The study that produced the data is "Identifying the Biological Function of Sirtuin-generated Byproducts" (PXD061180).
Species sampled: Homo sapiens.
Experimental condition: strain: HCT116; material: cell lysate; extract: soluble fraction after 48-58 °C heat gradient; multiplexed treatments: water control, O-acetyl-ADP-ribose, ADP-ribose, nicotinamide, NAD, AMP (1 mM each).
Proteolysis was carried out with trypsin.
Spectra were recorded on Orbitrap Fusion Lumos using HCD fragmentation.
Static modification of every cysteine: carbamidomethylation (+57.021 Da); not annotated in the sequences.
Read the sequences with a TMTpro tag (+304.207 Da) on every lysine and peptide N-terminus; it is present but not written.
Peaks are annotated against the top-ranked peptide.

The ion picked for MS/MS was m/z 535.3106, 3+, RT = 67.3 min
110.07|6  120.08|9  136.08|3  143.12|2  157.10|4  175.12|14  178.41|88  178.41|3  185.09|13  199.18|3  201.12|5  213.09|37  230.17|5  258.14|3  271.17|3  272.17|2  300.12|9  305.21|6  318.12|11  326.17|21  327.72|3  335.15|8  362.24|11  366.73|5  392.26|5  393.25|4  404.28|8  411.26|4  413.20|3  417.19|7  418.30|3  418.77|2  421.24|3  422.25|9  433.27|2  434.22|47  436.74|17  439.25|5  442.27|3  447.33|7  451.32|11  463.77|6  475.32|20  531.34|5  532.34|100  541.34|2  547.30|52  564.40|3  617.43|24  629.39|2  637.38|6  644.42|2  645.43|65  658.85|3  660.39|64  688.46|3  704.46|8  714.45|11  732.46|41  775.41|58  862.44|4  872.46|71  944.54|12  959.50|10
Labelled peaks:
157.10 → int. SP-28
175.12 → y1
185.09 → int. SP
201.12 → int. LS
213.09 → int. PD
258.14 → int. GLS
300.12 → int. SPD
305.21 → cleaved tag
318.12 → y2-17
326.17 → int. PDL
335.15 → y2
362.24 → b1
413.20 → int. LSPD
417.19 → y3-17
434.22 → y3
436.74 → y7^2
439.25 → int. PDLI
447.33 → a2
475.32 → b2
532.34 → b3
547.30 → y4
617.43 → a4
645.43 → b4
660.39 → y5
704.46 → a5
714.45 → b5-18
732.46 → b5
775.41 → y6
872.46 → y7
944.54 → b7
959.50 → y8
Call: GLGLSPDLIVCR [99%]
Modified residues: only the fixed ones
Formula: C64[13C]7H123N17[15N]2O20S
Theoretical neutral mass: 1602.9088 Da
Precursor error: +0.7 ppm
Backbone bonds with an ion: 11 of 11
From protein: CTP synthase 2 (CTPS2, Q9NRF8)
Organism: Homo sapiens
Residues the ladder does not order: none